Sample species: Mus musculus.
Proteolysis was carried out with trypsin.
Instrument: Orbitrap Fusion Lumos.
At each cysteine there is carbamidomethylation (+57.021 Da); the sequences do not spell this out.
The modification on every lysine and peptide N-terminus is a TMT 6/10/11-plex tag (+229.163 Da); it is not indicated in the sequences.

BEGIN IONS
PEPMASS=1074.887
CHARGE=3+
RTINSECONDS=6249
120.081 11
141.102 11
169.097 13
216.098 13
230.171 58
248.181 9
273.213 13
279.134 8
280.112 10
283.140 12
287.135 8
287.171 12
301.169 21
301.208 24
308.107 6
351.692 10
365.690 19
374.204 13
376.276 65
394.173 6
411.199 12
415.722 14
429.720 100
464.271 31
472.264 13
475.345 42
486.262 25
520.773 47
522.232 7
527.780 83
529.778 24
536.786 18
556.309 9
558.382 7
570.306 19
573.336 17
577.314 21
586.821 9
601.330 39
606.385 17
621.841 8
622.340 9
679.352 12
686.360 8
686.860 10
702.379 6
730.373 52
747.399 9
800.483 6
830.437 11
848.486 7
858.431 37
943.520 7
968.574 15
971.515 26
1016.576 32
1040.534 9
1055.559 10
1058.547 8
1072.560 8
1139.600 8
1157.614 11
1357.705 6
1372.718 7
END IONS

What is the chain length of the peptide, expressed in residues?
The peptide is 24 residues long.

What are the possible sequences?
* AYHEQLTVAEITNACFEPANQMVK, high

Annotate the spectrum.
Imm-F at 120.081; internal PA-CO at 141.102; internal PA at 169.097; internal TN at 216.098; tag ion at 230.171; a1 at 273.213; internal CF-CO at 280.112; internal PAN at 283.140; internal TNA at 287.135; b3^2 at 301.169; b1 at 301.208; internal CF at 308.107; b4^2 at 365.690; y1 at 376.276; internal PANQ at 411.199; b5^2 at 429.720; b2 at 464.271; y2 at 475.345; b6^2 at 486.262; b7-H2O^2 at 527.780; b7^2 at 536.786; a3 at 573.336; b8-H2O^2 at 577.314; b3 at 601.330; y3 at 606.385; b9^2 at 621.841; b9^2+i at 622.340; b10^2 at 686.360; b10^2+i at 686.860; a4 at 702.379; b4 at 730.373; a5 at 830.437; y5 at 848.486; b5 at 858.431; a6 at 943.520; b6 at 971.515; y7 at 1016.576; b7 at 1072.560

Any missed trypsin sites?
No missed sites.

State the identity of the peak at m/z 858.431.
Ion b5 is the peak at m/z 858.431: the first 5 residues (AYHEQ), charge 1+.

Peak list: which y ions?
y1, y2, y3, y5 and y7.